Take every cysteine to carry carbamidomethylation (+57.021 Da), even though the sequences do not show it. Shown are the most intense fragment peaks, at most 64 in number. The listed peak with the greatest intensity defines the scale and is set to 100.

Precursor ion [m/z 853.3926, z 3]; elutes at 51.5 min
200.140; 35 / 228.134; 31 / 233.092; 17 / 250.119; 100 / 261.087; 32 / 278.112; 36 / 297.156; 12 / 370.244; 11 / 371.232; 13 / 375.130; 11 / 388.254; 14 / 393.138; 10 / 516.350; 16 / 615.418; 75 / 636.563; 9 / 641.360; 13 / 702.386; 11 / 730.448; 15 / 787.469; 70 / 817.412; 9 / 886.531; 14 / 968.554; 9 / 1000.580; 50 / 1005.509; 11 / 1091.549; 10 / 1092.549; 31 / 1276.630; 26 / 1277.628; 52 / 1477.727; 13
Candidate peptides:
1) NYDSNNYSEDDQINVGN[Deamidated]VKQLK, 90%
Formula: C107H164N30O43
Theoretical neutral mass: 2557.1569 Da
Error: -0.3 ppm
Explained intensity: 70%
Bond coverage: 9 of 21
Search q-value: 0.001
From protein: Methanol dehydrogenase (Cytochrome) large subunit apoprotein (SAMN04488557_2193, A0A1I7NHC5)
Measured neutral mass: 2557.156 Da
Order not fixed by the main ion series: N1-Y2, S4-I13, Q20-K22
Fragment assignments: 388.254 [y3], 516.350 [y4], 615.418 [y5], 730.448 [y6], 787.469 [y7], 886.531 [y8], 1000.580 [y9], 278.112 [b2], 393.138 [b3], 370.244 [y3-H2O], 371.232 [y3-NH3], 261.087 [b2-NH3], 375.130 [b3-H2O], 250.119 [a2], 200.140 [IN-CO internal], 228.134 [IN internal]

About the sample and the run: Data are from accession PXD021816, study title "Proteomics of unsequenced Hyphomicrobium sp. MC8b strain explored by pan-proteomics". Species: Hyphomicrobium sp. MC8b. Recorded for this sample: strain: MC8b; material: cells; medium: mineral minimal medium; time: exponential phase; genome: PRJEB40967. The protein sample was treated with trypsin for digestion. The instrument used was Q Exactive HF.